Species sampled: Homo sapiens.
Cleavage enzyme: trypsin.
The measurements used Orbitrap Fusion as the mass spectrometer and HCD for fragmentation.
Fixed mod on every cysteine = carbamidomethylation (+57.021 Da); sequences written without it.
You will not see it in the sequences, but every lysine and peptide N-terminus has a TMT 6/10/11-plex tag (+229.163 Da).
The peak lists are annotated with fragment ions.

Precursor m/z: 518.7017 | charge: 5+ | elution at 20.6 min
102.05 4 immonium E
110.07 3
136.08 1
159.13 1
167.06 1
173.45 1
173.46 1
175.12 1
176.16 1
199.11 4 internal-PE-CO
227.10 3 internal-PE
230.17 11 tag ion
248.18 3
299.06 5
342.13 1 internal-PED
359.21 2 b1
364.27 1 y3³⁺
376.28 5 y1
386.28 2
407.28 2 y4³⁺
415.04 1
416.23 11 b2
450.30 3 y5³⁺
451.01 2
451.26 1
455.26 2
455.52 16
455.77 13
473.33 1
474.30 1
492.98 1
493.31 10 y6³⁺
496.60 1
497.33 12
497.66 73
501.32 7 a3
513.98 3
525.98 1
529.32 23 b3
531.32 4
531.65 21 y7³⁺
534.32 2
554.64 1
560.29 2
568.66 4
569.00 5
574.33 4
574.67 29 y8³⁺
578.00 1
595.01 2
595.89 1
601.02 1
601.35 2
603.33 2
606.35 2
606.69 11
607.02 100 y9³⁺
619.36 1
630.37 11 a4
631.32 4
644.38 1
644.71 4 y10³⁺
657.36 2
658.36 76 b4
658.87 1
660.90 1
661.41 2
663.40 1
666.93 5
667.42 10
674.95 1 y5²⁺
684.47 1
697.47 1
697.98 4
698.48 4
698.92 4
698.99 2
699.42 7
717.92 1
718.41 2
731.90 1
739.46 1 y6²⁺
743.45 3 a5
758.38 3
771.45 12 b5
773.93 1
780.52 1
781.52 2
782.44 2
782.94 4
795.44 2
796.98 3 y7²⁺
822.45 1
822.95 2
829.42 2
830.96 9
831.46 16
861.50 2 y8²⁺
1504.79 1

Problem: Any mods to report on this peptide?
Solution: Nope.

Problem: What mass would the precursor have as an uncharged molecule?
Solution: It comes to 2588.472 Da, via (m/z − 1.00728) × 5.

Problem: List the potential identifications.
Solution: EGLELPEDEEEKKK (prob. 0.99)

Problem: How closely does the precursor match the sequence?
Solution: Theoretical m/z 518.7017; mass error 0.0 ppm.